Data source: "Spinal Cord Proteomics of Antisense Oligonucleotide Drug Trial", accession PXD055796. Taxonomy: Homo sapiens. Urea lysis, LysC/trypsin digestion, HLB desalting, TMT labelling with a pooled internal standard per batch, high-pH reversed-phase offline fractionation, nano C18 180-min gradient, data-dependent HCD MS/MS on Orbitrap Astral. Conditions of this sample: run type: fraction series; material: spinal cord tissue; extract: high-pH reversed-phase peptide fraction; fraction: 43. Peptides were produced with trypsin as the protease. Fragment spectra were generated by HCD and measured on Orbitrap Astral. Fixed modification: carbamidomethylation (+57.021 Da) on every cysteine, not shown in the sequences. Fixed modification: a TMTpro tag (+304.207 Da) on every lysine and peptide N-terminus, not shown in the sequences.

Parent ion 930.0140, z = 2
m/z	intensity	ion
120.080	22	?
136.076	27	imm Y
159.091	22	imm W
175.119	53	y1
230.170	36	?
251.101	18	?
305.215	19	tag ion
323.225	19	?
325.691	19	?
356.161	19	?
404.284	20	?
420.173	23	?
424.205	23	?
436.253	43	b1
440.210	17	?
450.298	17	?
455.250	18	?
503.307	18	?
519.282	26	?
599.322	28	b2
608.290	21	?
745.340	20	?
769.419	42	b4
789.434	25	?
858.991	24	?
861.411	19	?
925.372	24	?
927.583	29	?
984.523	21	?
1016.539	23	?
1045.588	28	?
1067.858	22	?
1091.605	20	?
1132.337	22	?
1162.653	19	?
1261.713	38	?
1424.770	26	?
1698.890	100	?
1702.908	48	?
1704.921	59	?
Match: MYVAVWTPYGVLR
Assignment confidence: fairly high, 90%
Modifications: only the fixed ones | Theoretical neutral mass: 1858.0136 Da | Precursor mass error: -0.1 ppm | Bond coverage: 4 of 12 | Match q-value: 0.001 | From protein: Coagulation factor XIII A chain (F13A1, P00488) | Location: 160-172 | Organism: Homo sapiens | Order taken from the database: V3-A4, V5-L12